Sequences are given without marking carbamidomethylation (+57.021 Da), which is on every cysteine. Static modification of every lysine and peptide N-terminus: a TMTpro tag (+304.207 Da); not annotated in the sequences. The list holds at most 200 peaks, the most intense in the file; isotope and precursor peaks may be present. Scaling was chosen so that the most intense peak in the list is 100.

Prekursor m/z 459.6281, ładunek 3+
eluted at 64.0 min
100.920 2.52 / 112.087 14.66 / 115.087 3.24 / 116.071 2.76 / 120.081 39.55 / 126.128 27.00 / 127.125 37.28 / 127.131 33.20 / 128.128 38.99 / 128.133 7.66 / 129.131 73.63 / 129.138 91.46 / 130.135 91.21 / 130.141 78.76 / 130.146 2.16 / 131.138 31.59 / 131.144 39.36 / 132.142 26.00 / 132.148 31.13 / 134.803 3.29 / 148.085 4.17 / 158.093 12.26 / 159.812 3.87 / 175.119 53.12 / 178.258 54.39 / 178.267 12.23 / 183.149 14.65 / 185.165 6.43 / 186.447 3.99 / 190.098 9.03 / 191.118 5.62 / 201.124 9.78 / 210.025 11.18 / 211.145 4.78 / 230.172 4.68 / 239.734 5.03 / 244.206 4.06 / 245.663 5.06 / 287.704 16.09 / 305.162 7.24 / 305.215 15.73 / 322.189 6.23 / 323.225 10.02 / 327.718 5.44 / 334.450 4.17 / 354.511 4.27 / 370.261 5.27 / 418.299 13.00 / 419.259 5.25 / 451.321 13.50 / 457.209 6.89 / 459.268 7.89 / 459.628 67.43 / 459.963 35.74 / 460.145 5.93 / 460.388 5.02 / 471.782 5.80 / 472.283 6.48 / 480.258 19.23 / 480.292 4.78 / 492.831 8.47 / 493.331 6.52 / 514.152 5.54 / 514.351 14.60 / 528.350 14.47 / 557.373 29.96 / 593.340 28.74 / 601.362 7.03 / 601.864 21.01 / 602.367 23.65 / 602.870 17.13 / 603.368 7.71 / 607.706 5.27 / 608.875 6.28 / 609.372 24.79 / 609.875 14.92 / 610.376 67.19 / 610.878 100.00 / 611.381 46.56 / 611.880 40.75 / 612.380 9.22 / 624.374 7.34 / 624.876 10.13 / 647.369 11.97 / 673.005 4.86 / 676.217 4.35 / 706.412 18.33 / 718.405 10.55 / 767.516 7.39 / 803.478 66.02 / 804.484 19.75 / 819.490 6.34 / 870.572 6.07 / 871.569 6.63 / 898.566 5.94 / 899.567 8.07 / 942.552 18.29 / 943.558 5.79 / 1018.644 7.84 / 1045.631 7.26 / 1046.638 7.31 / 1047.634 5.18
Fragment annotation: tag reporter = 129.138, tag reporter = 130.135, tag reporter = 130.141, tag reporter = 129.131, p+++ = 459.628, y7+ = 803.478, y1+ = 175.119, immonium F = 120.081, tag reporter = 131.144, tag reporter = 128.128, tag reporter = 127.125, p+++ 13C = 459.963, tag reporter = 127.131, tag reporter = 131.138, tag reporter = 132.148, b2-NH3+ = 557.373, y5+ = 593.340, tag reporter = 126.128, tag reporter = 132.142, y7+ 13C = 804.484, y4+ = 480.258, y8-NH3+ = 942.552, b2++ = 287.704, cleaved tag = 305.215, immonium R-NH3 = 112.087, b7++ = 528.350, b1+ = 418.299, y1-NH3+ = 158.093, b6++ = 492.831, tag reporter = 128.133, b4-NH3+ = 767.516, y2-NH3+ = 305.162, b6++ 13C = 493.331, y8-NH3++ 13C = 472.283, y2+ = 322.189, y8-NH3++ = 471.782, y8-NH3+ 13C = 943.558, b3-NH3++ = 327.718, y8++ = 480.292, tag reporter = 130.146
Sequence: IRPILSAFR (high, 99%)
Molecular formula: C58[13C]7H110N16[15N]2O14; Monoisotopic mass: 1375.8624 Da; Precursor error: +0.0 ppm; Share of listed intensity explained: 59%; Bond coverage: 7 of 8; Protein match: Lysyl oxidase homolog 2 (Loxl2, P58022); Position in protein: 191-199

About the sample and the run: Taxon: Mus musculus. Digest: trypsin. Instrument = Orbitrap Fusion Lumos; fragmentation = HCD.